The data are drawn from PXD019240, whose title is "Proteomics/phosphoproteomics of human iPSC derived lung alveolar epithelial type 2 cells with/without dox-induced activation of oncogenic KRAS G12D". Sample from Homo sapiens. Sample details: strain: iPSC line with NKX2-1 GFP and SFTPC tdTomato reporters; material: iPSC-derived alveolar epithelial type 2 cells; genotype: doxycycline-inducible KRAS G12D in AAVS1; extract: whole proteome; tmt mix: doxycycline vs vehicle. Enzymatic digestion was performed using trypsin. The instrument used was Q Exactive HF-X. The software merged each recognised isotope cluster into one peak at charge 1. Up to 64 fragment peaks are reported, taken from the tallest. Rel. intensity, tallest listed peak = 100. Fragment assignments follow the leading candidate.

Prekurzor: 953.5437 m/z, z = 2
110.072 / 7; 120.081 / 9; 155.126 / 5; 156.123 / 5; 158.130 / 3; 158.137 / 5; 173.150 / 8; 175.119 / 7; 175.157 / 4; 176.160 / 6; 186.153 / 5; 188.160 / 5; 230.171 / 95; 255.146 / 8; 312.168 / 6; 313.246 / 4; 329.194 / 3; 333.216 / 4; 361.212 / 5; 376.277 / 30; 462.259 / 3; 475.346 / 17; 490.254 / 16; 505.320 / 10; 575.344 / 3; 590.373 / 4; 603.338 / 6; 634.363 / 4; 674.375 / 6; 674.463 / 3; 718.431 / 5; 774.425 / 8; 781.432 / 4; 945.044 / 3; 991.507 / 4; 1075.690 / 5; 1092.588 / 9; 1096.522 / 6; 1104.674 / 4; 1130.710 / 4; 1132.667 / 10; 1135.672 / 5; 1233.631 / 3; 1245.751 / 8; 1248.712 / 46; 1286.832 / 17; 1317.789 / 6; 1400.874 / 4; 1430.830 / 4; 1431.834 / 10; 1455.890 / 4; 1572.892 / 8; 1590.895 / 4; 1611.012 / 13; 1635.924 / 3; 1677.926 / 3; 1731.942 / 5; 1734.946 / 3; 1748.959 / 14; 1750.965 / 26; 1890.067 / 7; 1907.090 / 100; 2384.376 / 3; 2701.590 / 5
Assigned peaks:
- y1, 175.119
- y3, 329.194
- y7, 774.425
- b2, 674.463
- b6, 1132.667
- b7, 1245.751
- b9, 1430.830
- y2-NH3, 255.146
- y3-NH3, 312.168
- a6, 1104.674
- imm. F, 120.081
- cleaved tag, 230.171
Candidate sequences:
#1 [+229.1629]-SK[+229.1629]LESELANFGPR (90%)
Mods: a TMT 6/10/11-plex tag on the N-terminus and a TMT 6/10/11-plex tag on K2; Elemental formula: C79[13C]8H142N20[15N]2O25; Precursor mass error: +0.2 ppm; Explained intensity: 25%; Backbone bonds with an ion: 6 of 12; Protein: Structural maintenance of chromosomes protein 1A (SMC1A, Q14683); Species: Homo sapiens; Neutral mass: 1905.073 Da; Order not fixed by the main ion series: S1-K2, L3-E6, A8-N9, G11-P12